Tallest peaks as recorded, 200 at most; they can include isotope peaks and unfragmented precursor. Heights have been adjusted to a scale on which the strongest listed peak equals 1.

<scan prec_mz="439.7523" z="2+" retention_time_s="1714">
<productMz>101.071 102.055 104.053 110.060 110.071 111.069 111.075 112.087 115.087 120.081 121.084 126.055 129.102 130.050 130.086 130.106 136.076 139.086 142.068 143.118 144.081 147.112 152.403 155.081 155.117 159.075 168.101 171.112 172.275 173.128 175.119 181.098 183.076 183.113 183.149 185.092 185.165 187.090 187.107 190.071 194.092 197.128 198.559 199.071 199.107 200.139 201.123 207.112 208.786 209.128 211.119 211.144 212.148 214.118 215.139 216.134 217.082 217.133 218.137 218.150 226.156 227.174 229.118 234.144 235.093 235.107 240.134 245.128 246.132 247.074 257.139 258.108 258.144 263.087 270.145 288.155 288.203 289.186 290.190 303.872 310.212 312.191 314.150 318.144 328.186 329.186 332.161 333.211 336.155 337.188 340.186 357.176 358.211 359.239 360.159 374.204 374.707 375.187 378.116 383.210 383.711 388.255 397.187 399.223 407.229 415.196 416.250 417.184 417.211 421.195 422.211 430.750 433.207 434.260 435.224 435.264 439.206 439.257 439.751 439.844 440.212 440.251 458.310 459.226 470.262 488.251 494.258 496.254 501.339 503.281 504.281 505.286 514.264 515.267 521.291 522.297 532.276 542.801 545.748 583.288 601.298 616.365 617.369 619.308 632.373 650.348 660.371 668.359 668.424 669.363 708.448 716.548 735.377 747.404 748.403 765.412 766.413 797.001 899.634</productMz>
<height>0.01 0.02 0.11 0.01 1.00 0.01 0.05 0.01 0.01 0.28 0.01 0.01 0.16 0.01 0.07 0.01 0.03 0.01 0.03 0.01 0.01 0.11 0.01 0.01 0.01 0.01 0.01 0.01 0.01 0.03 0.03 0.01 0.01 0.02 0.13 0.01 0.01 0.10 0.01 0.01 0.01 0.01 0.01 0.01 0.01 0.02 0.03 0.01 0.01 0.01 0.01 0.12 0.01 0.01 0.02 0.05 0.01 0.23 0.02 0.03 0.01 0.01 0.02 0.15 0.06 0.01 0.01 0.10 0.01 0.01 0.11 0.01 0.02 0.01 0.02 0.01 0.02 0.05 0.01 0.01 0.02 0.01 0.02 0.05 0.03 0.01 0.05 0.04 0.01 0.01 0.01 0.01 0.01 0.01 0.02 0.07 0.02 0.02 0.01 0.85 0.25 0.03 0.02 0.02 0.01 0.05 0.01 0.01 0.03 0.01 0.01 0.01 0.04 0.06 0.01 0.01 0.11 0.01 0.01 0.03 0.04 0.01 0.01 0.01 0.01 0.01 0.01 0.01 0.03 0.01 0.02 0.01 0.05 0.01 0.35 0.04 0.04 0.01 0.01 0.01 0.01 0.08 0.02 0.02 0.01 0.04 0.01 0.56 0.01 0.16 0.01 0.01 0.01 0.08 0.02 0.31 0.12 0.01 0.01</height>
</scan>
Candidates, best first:
1. LPFSTVSK (very high)
Modified residues: none; Formula: C41H67N9O12; Monoisotopic mass: 877.4909 Da; Precursor error: -1.0 ppm; Backbone bonds with an ion: 7 of 7; Species: Homo sapiens; Precursor neutral mass: 877.490 Da; Residues the ladder does not order: none
Fragment annotation: imm. F (120.081), imm. F isotope (121.084), y1-H2O+ (129.102), y1-NH3+ (130.086), y1-H2O+ isotope (130.106), y1+ (147.112), internal TV-CO (173.128), internal TV-H2O (183.113), a2+ (183.149), internal VS (187.107), internal TV (201.123), internal FS-CO (207.112), b2+ (211.144), b2+ isotope (212.148), y2-H2O+ (216.134), internal PF-CO (217.133), internal PF-CO isotope (218.137), y2+ (234.144), internal FS (235.107), internal PF (245.128), internal PF isotope (246.132), internal STV-H2O (270.145), internal STV (288.155), internal PFS-H2O (314.150), internal FST-H2O (318.144), internal PFS (332.161), y3+ (333.211), internal FST (336.155), b3+ (358.211), y7-H2O++ (374.204), y7-H2O++ isotope (374.707), internal STVS (375.187), y7++ (383.210), y7++ isotope (383.711), y4-H2O+ (416.250), precursor-H2O++ (430.750), internal PFST (433.207), y4+ (434.260), internal FSTV (435.224), y4+ isotope (435.264), precursor++ (439.751), precursor++ isotope (440.251), y5-H2O+ (503.281), y5+ (521.291), y5+ isotope (522.297), internal PFSTV (532.276), internal PFSTVS (619.308), y6-H2O+ (650.348), y6+ (668.359), y6+ isotope (669.363), y7-H2O+ (747.404), y7-H2O+ isotope (748.403), y7+ (765.412), y7+ isotope (766.413)

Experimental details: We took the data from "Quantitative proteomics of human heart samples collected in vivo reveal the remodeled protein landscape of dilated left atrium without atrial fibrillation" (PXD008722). Material from Homo sapiens was analysed. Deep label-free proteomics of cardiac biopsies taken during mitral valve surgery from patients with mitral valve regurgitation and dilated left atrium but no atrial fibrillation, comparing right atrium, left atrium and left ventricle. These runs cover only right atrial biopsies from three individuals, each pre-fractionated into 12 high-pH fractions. Tissue homogenized, TCA precipitated, reduced/alkylated, Lys-C/trypsin in-solution digest, C18 SepPak desalting, high-pH reversed-phase prefractionation into 12 fractions; nano-LC C18 1 h gradient, Q Exactive HF, positive ESI, data-dependent Top12 HCD. Recorded for this sample: material: right atrium biopsy; clinical group: mitral valve regurgitation; fraction: 2. Cleaved with trypsin. Tandem mass spectra were obtained by HCD.